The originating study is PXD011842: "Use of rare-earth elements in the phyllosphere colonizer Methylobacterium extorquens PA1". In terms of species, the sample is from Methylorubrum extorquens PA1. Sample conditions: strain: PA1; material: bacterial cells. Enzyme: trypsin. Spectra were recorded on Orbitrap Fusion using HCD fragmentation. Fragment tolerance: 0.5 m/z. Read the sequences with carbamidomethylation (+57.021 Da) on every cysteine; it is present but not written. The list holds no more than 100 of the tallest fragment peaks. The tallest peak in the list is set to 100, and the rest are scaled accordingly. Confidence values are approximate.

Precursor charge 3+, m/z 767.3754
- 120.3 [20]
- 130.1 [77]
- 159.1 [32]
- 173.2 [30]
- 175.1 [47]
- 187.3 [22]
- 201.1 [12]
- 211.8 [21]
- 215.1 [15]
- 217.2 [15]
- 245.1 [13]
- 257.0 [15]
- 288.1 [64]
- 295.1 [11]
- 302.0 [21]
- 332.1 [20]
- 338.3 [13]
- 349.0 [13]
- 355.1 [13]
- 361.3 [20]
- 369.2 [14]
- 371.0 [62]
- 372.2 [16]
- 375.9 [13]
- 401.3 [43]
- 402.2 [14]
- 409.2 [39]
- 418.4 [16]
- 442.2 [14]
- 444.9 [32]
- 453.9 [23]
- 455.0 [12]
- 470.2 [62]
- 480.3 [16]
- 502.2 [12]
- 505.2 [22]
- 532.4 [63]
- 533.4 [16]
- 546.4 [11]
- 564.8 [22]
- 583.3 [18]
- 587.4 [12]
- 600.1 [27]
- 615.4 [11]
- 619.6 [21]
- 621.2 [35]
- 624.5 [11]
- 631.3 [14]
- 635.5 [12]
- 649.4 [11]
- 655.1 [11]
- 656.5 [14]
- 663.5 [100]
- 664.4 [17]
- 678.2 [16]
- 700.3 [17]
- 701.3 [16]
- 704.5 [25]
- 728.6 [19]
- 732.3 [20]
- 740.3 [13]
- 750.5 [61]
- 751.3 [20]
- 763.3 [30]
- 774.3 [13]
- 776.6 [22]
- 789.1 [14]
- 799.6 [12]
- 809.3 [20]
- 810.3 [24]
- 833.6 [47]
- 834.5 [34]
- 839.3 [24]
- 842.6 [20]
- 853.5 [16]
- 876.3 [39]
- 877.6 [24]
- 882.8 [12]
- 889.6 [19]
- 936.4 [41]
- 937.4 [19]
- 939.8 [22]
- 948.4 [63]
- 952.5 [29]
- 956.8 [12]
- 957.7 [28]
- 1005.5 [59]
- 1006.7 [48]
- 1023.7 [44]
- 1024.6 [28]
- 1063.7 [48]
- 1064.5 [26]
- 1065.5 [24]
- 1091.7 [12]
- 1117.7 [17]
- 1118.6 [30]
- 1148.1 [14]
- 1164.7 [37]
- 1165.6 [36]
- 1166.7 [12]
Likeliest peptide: HGLTPDEWSITDDGLMMLIR - 0.99
Calculated monoisotopic mass: 2299.0977 Da
Backbone bonds with an ion: 15 of 19
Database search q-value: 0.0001
Observed mass: 2299.104 Da
Order not shown by the fragments: H1-T4, P5-D6
Labelled peaks:
immonium W 159.1
y1 175.1
y2 288.1
b7^2 375.9
y3 401.3
y3 isotope 402.2
b4 409.2
y4 532.4
y4 isotope 533.4
b11^2 619.6
b6 621.2
y5 663.5
y5 isotope 664.4
b7-H2O 732.3
b7 750.5
y6 776.6
y7 833.6
b8 936.4
b8 isotope 937.4
y8 948.4
b9-H2O 1005.5
b9-H2O isotope 1006.7
b9 1023.7
b9 isotope 1024.6
b19^2 or y9 1063.7
y10 1164.7